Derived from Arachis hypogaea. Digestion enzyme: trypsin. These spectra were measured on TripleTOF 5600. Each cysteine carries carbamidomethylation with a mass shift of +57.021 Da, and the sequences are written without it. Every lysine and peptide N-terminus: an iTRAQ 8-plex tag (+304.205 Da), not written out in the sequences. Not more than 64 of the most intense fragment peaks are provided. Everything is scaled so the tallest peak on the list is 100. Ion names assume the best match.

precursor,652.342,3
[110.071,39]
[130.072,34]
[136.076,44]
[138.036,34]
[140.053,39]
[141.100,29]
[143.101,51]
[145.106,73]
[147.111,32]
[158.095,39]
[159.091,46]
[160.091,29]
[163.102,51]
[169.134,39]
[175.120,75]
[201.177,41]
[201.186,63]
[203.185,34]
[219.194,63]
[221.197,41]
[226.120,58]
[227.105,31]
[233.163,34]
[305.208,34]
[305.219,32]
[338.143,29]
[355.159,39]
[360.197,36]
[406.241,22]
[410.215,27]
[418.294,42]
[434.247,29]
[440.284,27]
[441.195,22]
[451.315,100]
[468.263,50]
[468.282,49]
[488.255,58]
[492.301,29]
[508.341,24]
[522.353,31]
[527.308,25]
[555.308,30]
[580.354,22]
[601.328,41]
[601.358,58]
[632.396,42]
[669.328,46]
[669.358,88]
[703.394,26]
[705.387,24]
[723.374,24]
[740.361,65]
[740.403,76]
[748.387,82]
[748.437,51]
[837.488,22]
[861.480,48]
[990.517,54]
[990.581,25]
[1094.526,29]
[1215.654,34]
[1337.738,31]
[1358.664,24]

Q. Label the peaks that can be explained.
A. {"y1": 175.120, "y3": 360.197, "y4": 488.255, "y7": 861.480, "y8": 990.517, "y10": 1215.654, "b1": 468.282, "b2": 555.308, "b3": 669.358, "b7": 1094.526, "y1-NH3": 158.095, "b4-NH3": 723.374, "a1": 440.284, "a2": 527.308, "internal-PQE": 355.159, "Imm-Y": 136.076}

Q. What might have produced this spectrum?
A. YSNAPQEIFIQQGR
Assignment confidence: 0.99

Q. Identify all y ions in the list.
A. y1, y3, y4, y7, y8 and y10.

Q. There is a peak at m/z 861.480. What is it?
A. The m/z 861.480 peak is y7, meaning the last 7 residues (IFIQQGR), charge 1+.

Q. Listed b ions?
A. b1, b2, b3 and b7.